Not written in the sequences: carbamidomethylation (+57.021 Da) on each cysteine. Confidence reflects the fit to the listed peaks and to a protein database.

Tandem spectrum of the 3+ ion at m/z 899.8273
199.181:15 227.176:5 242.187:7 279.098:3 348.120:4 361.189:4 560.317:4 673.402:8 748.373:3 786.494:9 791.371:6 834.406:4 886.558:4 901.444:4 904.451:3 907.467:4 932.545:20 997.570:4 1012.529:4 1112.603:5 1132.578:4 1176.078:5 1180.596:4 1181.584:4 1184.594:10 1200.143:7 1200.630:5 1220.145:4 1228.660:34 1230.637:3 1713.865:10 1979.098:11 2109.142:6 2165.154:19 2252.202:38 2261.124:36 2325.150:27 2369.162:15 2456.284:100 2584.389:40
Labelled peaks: 560.317 y6 | 673.402 y7 | 786.494 y8 | 932.545 y19++ | 1979.098 y20 | 2165.154 y22 | 2252.202 y23 | 1200.143 y24++ | 2456.284 y25 | 1228.660 y25++ | 2584.389 y26 | 242.187 b2 | 834.406 b8 | 1713.865 b17 | 1220.145 y25-NH3++ | 199.181 int(LI-CO) | 227.176 int(LI)
Best match: IKGFSGEDARPALQGADVVLISAGVAR
ID confidence: strong, 90%
Other contenders: none in contention
Molecular formula: C118H197N35O37
Monoisotopic mass: 2696.4610 Da
Precursor error: -0.3 ppm
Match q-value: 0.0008
Source protein: Malate dehydrogenase (mdh, A0A7H8UCD5)
Protein positions: 55-81
Organism: Enterobacter cloacae

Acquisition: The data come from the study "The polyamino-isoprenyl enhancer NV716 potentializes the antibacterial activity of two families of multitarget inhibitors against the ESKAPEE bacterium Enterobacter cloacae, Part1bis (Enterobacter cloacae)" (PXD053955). Organism of origin: Enterobacter cloacae. Sample conditions: strain: ATCC 23355; material: cell lysate; extract: streptavidin enrichment of click-labelled proteins. Digestion was done with trypsin. Spectra were acquired on Q Exactive Plus. The software merged each recognised isotope cluster into one peak at charge 1.